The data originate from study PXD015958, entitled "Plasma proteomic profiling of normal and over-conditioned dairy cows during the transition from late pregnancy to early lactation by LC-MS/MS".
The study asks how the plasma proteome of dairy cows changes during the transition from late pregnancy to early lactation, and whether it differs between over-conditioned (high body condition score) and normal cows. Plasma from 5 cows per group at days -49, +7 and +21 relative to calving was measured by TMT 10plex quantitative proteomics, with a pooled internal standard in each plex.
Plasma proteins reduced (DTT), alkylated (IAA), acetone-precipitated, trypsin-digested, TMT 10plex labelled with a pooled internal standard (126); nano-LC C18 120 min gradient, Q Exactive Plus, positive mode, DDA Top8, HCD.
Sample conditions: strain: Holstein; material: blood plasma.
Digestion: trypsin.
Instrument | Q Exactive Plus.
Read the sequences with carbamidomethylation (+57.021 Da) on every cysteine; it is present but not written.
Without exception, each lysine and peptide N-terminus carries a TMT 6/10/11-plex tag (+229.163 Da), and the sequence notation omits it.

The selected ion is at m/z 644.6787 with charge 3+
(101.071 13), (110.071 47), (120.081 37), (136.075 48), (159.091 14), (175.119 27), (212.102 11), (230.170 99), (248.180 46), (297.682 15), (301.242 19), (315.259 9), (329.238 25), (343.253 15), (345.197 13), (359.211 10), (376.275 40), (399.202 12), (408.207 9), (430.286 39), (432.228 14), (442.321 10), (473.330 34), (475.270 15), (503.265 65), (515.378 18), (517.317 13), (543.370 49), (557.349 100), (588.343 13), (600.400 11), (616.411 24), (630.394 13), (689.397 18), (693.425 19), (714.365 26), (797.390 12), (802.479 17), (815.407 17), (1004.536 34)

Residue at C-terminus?
R = arginine.

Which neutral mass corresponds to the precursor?
Evaluating 3 × (m/z − 1.00728) gives 1931.014 Da.

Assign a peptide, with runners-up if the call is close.
DSAPNTLSDLTTQALR
Conf.: 99%

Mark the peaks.
immonium Q 101.071, y1 175.119, tag ion 230.170, b1 345.197, b2 432.228, a3 475.270, b3 503.265, y5 588.343, y6 689.397, b5 714.365, b6-H2O 797.390, y7 802.479, b6 815.407, y9 1004.536

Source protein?
Pantetheinase (VNN1, Q58CQ9), residues 484 to 499.

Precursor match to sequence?
Since the calculated m/z is 644.6794, the error works out to -1.0 ppm.

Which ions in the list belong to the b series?
b1, b2, b3, b5 and b6.

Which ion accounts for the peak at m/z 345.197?
The signal at m/z 345.197 corresponds to b1, namely the first residue (D), charge 1+.